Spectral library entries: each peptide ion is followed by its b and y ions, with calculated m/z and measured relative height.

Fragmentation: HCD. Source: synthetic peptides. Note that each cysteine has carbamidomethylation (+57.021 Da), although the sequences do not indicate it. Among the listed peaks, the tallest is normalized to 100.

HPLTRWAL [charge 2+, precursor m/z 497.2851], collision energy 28
132.1019 | 3.9% [y1]
235.1190 | 21.1% [b2]
428.7556 | 55.3% [y7 2+]
431.7378 | 10.5% [b7 2+]
646.3671 | 17.1% [y5]
759.4512 | 26.3% [y6]
856.5040 | 100.0% [y7]

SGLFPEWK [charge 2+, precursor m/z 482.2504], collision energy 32
145.0608 | 11.0% [b2]
147.1128 | 7.0% [y1]
258.1448 | 42.0% [b3]
280.1474 | 6.0% [y4 2+]
333.1921 | 57.0% [y2]
353.6816 | 6.0% [y5 2+]
405.2133 | 2.0% [b4]
462.2347 | 7.0% [y3]
559.2875 | 100.0% [y4]
706.3559 | 53.0% [y5]
819.4399 | 6.0% [y6]
876.4614 | 5.0% [y7]

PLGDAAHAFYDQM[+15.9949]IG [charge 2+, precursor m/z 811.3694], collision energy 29
189.1234 | 13.0% [y2]
211.1441 | 16.0% [b2]
268.1656 | 5.0% [b3]
336.1588 | 17.0% [y3]
367.1850 | 3.0% [b8 2+]
383.1925 | 18.0% [b4]
440.7192 | 6.0% [b9 2+]
454.2296 | 6.0% [b5]
464.2173 | 3.0% [y4]
522.2509 | 7.0% [b10 2+]
525.2667 | 8.0% [b6]
579.7643 | 30.0% [b11 2+]
643.7936 | 100.0% [b12 2+]
662.3256 | 26.0% [b7]
717.3113 | 90.0% [b13 2+]
733.3628 | 25.0% [b8]
742.3076 | 2.0% [y6]
773.8534 | 5.0% [b14 2+]
880.4312 | 26.0% [b9]
1043.4945 | 19.0% [b10]
1097.4720 | 3.0% [y9]
1158.5215 | 28.0% [b11]
1286.5801 | 21.0% [b12]
1411.5947 | 6.0% [y13]
1433.6155 | 8.0% [b13]

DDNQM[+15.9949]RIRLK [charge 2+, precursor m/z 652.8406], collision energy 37
147.1128 | 30.8% [y1]
231.0612 | 61.5% [b2]
260.1969 | 30.8% [y2]
343.2452 | 15.4% [y5 2+]
345.1041 | 38.5% [b3]
416.2980 | 38.5% [y3]
473.1627 | 15.4% [b4]
480.7922 | 15.4% [y7 2+]
523.2458 | 38.5% [b8 2+]
529.3820 | 53.9% [y4]
537.8137 | 100.0% [y8 2+]
579.7878 | 30.8% [b9 2+]
595.3271 | 61.5% [y9 2+]

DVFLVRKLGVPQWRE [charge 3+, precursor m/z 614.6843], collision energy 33
148.0604 | 3.4% [y1]
159.0899 | 1.7% [imm. W]
215.1026 | 50.8% [b2]
304.1616 | 3.4% [y2]
358.1797 | 67.8% [y5 2+]
362.1711 | 22.0% [b3]
475.2551 | 3.4% [b4]
486.3055 | 3.4% [b8 2+]
490.2408 | 18.6% [y3]
514.8162 | 3.4% [b9 2+]
618.2994 | 18.6% [y4]
634.8647 | 6.8% [y10 2+]
684.3989 | 27.1% [y11 2+]
715.3522 | 100.0% [y5]
740.9410 | 42.4% [y12 2+]
814.4752 | 89.8% [y13 2+]
858.5196 | 3.4% [b7]
871.4421 | 15.3% [y7]
984.5261 | 3.4% [y8]
1028.6251 | 3.4% [b9]
1112.6211 | 3.4% [y9]
1127.6935 | 5.1% [b10]

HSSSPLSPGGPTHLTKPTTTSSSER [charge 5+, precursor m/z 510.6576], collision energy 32
175.1190 | 13.0% [y1]
225.0982 | 17.0% [b2]
248.6112 | 37.0% [b5 2+]
305.1532 | 3.0% [b6 2+]
312.1302 | 3.0% [b3]
333.6563 | 2.0% [y6 2+]
348.6692 | 21.0% [b7 2+]
365.1877 | 5.0% [y10 3+]
391.1936 | 9.0% [y3]
399.1623 | 100.0% [b4]
478.2256 | 23.0% [y4]
482.2512 | 7.0% [y13 3+]
483.2303 | 33.0% [y9 2+]
486.2442 | 3.0% [b15 3+]
496.2150 | 6.0% [b5]
548.2847 | 10.0% [y15 3+]
561.2934 | 3.0% [b17 3+]
565.2576 | 38.0% [y5]
567.2918 | 11.0% [y16 3+]
586.2990 | 30.0% [y17 3+]
597.8017 | 6.0% [y11 2+]
609.2991 | 55.0% [b6]
618.6499 | 80.0% [y18 3+]
647.6606 | 18.0% [y19 3+]
654.3437 | 10.0% [y12 2+]
662.3411 | 2.0% [b20 3+]
666.3053 | 32.0% [y6]
696.3311 | 11.0% [b7]
722.8732 | 7.0% [y13 2+]
767.3530 | 31.0% [y7]
773.3970 | 3.0% [y14 2+]
821.9234 | 8.0% [y15 2+]
841.4365 | 2.0% [b17 2+]
850.4053 | 8.0% [b9]
868.4007 | 17.0% [y8]
878.9448 | 23.0% [y17 2+]
907.4268 | 4.0% [b10]
927.4713 | 3.0% [y18 2+]
965.4534 | 62.0% [y9]
1093.5483 | 3.0% [y10]
1194.5961 | 7.0% [y11]
1307.6802 | 2.0% [y12]

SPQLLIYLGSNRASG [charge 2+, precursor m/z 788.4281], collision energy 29
185.0921 | 6.0% [b2]
313.1506 | 21.0% [b3]
390.2096 | 2.0% [y4]
426.2347 | 49.0% [b4]
539.3188 | 49.0% [b5]
591.2845 | 11.0% [y6]
648.3060 | 64.0% [y7]
652.4028 | 24.0% [b6]
671.8775 | 5.0% [b12 2+]
696.3857 | 2.0% [y13 2+]
707.3961 | 3.0% [b13 2+]
744.9121 | 7.0% [y14 2+]
761.3900 | 39.0% [y8]
815.4662 | 12.0% [b7]
924.4534 | 100.0% [y9]
928.5502 | 6.0% [b8]
985.5717 | 2.0% [b9]
1037.5375 | 82.0% [y10]
1150.6215 | 50.0% [y11]
1263.7056 | 18.0% [y12]
1391.7642 | 8.0% [y13]

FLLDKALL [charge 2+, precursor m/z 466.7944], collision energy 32
132.1019 | 31.5% [y1]
245.1860 | 10.9% [y2]
261.1598 | 67.4% [b2]
444.3181 | 23.9% [y4]
559.3450 | 41.3% [y5]
617.3657 | 4.3% [b5]
672.4291 | 100.0% [y6]
688.4028 | 23.9% [b6]
785.5131 | 18.5% [y7]
801.4869 | 10.9% [b7]

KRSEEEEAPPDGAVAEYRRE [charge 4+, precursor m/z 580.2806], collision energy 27
148.0604 | 1.1% [y1]
312.1666 | 2.2% [y4 2+]
380.1852 | 4.4% [b6 2+]
421.5423 | 3.3% [y11 3+]
444.7065 | 13.2% [b7 2+]
453.8932 | 100.0% [y12 3+]
477.5723 | 2.2% [y13 3+]
480.2251 | 34.1% [b8 2+]
525.7700 | 8.8% [y9 2+]
528.7515 | 12.1% [b9 2+]
583.2834 | 5.5% [y10 2+]
630.3206 | 2.2% [b5]
631.8098 | 52.7% [y11 2+]
680.3362 | 85.7% [y12 2+]
715.8548 | 13.2% [y13 2+]
759.3632 | 3.3% [b6]
780.3761 | 4.4% [y14 2+]
888.4058 | 4.4% [b7]
959.4429 | 20.9% [b8]